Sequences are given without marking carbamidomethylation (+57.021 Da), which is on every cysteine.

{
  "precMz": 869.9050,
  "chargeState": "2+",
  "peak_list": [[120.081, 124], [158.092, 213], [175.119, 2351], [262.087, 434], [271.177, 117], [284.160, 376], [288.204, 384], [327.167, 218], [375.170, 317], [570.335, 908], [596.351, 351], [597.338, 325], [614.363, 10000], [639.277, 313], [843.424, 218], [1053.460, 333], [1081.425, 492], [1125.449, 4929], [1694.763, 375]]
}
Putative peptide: TCLLEQENDPTQLR, carrying a sodium ion in place of a proton (+21.982 Da) at an undetermined site, probability 0.90
Organism: Sordaria macrospora | Observed mass: 1737.795 Da
Labelled peaks: 175.12 y1, 288.20 y2, 614.36 y5, 843.42 y7, 262.09 b2, 375.17 b3, 639.28 b5, 1125.45 b9, 158.09 y1-NH3, 271.18 y2-NH3, 596.35 y5-H2O, 597.34 y5-NH3, 327.17 internal PTQ

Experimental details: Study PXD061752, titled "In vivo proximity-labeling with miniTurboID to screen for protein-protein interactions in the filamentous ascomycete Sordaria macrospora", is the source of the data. The sample material stems from Sordaria macrospora. Experimental condition: material: mycelium, biotin affinity-enriched proteins; medium: Biomalt maize medium. Digest: trypsin. The spectra were recorded on Q Exactive HF. Peaks come from MaxQuant's processed lists, in which most multiply charged fragments are given as 1+.